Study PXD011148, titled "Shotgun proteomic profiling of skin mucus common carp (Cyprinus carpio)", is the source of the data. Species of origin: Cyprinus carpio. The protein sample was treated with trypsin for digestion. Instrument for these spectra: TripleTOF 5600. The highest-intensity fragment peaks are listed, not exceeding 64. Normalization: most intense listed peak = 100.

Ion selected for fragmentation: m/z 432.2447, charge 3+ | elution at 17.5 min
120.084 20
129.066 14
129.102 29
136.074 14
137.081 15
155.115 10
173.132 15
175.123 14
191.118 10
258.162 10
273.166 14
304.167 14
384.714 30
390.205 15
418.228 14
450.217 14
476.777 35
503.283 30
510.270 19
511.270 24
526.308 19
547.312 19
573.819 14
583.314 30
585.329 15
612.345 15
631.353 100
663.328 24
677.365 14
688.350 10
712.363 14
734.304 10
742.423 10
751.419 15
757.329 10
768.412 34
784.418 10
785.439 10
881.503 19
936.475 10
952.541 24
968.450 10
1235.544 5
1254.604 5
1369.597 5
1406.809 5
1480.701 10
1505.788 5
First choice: AATVALHQLNTR
Match confidence: high
Modifications: none
Intensity explained: 38%
Measured neutral mass: 1293.712 Da
Peak identities:
- y1 +R, 175.123
- y3 +NT, 390.205
- y5 +QL, 631.353
- y6 +H, 768.412
- y6^2, 384.714
- y7 +L, 881.503
- y8 +A, 952.541
- y8^2, 476.777
- y9^2 +V, 526.308
- y11^2 +AT, 612.345
- y2-H2O, 258.162